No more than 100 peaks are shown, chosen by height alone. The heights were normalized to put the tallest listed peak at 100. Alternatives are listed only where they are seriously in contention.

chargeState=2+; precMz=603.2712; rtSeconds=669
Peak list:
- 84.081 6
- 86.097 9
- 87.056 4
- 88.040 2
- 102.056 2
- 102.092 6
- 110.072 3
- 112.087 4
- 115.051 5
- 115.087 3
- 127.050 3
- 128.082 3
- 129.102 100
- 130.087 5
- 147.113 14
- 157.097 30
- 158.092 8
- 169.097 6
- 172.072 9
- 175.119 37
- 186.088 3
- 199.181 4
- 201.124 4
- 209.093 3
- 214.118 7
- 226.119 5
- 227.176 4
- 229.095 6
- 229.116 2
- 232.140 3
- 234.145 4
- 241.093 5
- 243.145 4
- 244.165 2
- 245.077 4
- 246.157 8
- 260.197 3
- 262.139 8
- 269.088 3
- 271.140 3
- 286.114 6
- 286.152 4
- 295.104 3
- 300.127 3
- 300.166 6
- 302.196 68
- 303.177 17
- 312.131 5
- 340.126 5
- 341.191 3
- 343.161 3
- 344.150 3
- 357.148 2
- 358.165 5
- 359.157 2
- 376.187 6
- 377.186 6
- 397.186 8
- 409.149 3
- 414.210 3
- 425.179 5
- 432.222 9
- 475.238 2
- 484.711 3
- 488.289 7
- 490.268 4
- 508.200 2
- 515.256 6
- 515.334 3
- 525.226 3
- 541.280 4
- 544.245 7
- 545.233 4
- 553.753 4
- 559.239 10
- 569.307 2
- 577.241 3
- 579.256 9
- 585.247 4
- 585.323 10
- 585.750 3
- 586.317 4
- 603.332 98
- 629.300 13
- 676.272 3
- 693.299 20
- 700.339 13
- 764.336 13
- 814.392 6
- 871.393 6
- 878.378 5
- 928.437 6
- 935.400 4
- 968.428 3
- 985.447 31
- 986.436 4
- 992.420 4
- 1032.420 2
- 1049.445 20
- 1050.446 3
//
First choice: GVGGGNANM[+15.9949]EQR
Confidence in the match: near certain, 99%
Modifications: oxidation on M9; Chemical formula: C45H76N18O19S; Theoretical neutral mass: 1204.5255 Da; Precursor error: +2.0 ppm; Explained intensity: 47%; Protein match: RNA-binding protein FUS (fust-1, Q18265); Protein positions: 385-396; Observed mass: 1204.528 Da; Order not shown by the fragments: G1-V2
Peak annotations:
- immonium N, 87.056
- immonium E, 102.056
- immonium R-NH3, 112.087
- a2, 129.102
- b2, 157.097
- y1-NH3, 158.092
- GGG internal, 172.072
- y1, 175.119
- b3, 214.118
- GGN internal, 229.095
- a4, 243.145
- b4, 271.140
- GGGN internal, 286.114
- y2-NH3, 286.152
- y2, 303.177
- y3-H2O, 414.210
- b6-NH3, 425.179
- y3, 432.222
- y4-CH4SO, 515.256
- y10^2, 525.226
- y4, 579.256
- y5-CH4SO, 629.300
- y5-NH3, 676.272
- y5, 693.299
- y6-CH4SO, 700.339
- y6, 764.336
- y7, 878.378
- y8, 935.400
- y10-CH4SO, 985.447
- y9, 992.420
- y10-NH3, 1032.420
- y10, 1049.445
- y10 13C, 1050.446

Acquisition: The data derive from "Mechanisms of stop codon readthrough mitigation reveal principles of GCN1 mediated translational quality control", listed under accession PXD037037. Species in the dataset: Caenorhabditis elegans and Homo sapiens. Cleavage enzyme: trypsin. Instrument: Q Exactive HF (fragmentation by HCD).